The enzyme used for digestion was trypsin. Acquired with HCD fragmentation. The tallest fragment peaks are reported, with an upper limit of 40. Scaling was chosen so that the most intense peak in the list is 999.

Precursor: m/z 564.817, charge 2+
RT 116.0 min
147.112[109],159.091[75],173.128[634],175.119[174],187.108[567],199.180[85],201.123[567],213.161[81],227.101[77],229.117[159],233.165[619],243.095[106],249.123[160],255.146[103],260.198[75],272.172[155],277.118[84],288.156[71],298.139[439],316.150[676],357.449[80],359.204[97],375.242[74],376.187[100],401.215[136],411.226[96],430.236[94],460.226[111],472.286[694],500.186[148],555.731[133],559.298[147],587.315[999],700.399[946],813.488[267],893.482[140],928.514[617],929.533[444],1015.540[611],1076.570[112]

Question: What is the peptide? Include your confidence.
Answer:
1. LSDLLDLSPR (prob. 99%)

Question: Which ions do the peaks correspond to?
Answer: 173.128 a2; 175.119 y1; 201.123 b2; 229.117 DL internal; 255.146 y2-NH3; 272.172 y2; 288.156 a3; 298.139 b3-H2O; 316.150 b3; 359.204 y3; 411.226 b4-H2O; 472.286 y4; 587.315 y5; 700.399 y6; 813.488 y7; 928.514 y8; 1015.540 y9

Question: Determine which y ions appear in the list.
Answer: y1, y2, y3, y4, y5, y6, y7, y8 and y9.